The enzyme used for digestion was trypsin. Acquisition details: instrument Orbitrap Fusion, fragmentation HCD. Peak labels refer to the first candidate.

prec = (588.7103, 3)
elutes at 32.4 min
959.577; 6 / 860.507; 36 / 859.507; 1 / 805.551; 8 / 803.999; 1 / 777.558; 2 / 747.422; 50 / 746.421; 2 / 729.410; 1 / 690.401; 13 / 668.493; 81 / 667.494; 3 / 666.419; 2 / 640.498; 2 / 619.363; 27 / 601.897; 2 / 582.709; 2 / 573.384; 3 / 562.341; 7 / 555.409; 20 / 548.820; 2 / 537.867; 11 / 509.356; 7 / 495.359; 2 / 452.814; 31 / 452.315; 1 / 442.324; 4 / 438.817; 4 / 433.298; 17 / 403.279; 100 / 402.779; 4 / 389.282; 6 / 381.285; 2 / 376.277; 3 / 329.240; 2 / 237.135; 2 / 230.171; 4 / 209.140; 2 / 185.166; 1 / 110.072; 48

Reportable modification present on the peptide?
Yes. Reportable: a TMT 6/10/11-plex tag on the N-terminus and a TMT 6/10/11-plex tag on K13.

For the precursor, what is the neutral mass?
Neutral mass = 3 × (m/z − 1.00728) = 1763.109 Da.

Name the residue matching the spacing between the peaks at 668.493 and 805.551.
Observed difference: 137.058. Matching residue: histidine (H). Residue mass: 137.059.

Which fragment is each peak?
mz,ion
376.28,y1 +K[+229.1629]
433.30,y2 +G
562.34,y3 +E
619.36,y4 +G
690.40,y5 +A
747.42,y6 +G
860.51,y7 +L
959.58,y8 +V
548.82,y9^2 +H
329.24,b1 +[+229.1629]-V
442.32,b2 +L
555.41,b3 +L
668.49,b4 +L
805.55,b5 +H
403.28,b5^2
452.81,b6^2 +V
509.36,b7^2 +L
537.87,b8^2 +G
573.38,b9^2 +A
601.90,b10^2 +G
666.42,b11^2 +E
729.41,y6-18
640.50,a4
777.56,a5
582.71,precursor-18^3
209.14,HV-28 internal
237.14,HV internal
110.07,imm. H
230.17,intact tag

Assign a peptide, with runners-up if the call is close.
[+229.1629]-VLLLHVLGAGEGK[+229.1629] [99%]

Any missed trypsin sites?
The peptide contains none.

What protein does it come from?
FAS1 domain-containing protein (CHLRE_16g693950v5, A0A2K3CSC7), residues 176 to 188.